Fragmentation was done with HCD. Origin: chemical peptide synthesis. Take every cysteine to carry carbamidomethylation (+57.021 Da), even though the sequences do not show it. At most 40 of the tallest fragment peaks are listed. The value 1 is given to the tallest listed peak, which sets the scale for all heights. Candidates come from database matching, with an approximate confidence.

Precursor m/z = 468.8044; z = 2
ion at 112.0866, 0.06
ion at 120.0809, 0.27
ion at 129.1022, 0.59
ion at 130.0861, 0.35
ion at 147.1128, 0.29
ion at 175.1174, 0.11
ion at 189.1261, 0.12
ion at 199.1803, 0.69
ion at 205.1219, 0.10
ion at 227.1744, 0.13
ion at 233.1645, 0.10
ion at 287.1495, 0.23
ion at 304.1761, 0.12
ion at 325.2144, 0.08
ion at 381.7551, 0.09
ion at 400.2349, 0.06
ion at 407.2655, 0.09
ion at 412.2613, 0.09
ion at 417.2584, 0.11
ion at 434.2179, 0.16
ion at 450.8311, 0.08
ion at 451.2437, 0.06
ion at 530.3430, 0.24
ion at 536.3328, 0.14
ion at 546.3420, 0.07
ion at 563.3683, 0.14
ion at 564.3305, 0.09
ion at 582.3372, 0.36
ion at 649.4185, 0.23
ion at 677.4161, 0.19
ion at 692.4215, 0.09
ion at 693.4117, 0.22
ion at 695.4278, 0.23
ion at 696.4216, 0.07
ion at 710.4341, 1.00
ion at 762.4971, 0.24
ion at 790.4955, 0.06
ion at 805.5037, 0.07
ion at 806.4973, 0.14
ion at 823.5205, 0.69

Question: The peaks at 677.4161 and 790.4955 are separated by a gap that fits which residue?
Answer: Between the peaks lies a gap of 113.0794, matching leucine or isoleucine (L/I), for which the residue mass is 113.0841.

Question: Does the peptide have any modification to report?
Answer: Modifications to report: none.

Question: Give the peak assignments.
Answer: 147.1128 [y1 +K], 407.2655 [y3 +FL], 563.3683 [y4 +R], 710.4341 [y5 +F], 823.5205 [y6 +L], 412.2613 [y6^2], 227.1744 [b2 +LL], 530.3430 [b4 +FR], 677.4161 [b5 +F], 790.4955 [b6 +L], 129.1022 [y1-H2O], 130.0861 [y1-NH3], 546.3420 [y4-NH3], 693.4117 [y5-NH3], 806.4973 [y6-NH3], 199.1803 [a2], 649.4185 [a5], 762.4971 [a6], 304.1761 [int. FR], 417.2584 [int. LFR], 451.2437 [int. FRF], 564.3305 [int. LFRF], 112.0866 [Imm-R-NH3], 120.0809 [Imm-F]

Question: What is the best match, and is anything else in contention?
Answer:
- LLFRFLK (prob. 99%)